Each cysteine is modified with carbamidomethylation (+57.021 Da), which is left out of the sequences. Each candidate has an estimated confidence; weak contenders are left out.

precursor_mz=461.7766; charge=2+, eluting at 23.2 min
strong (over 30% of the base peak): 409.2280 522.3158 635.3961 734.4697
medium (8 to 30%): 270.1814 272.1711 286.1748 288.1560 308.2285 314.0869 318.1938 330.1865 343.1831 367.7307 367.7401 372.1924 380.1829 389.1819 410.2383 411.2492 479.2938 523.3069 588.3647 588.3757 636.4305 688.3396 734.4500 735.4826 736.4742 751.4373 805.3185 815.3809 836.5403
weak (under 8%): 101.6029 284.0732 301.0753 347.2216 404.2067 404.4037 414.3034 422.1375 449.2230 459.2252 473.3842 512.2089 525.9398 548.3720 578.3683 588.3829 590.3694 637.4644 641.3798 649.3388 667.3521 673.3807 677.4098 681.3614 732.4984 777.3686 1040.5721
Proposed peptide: STVLIHPR (0.99)
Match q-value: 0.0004
From protein: Small ribosomal subunit protein uS8 (rps8, A0ABY6HVB2)
Protein positions: 23-30
Species: Candidatus Lokiarchaeum
Residues the ladder does not order: S1-T2, P7-R8
Annotated peaks: 635.3961: y5, 522.3158: y4, 409.2280: y3, 734.4697: y6, 272.1711: y2, 367.7401: y6²⁺, 288.1560: b3

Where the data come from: Sample organism: Candidatus Lokiarchaeum ossiferum. Sample details: material: formaldehyde-crosslinked cell lysate; treatment: anti-Lokiactin antibody pull-down; extract: immunoprecipitation, on-bead digest. For digestion, trypsin was used. MS instrument: timsTOF HT.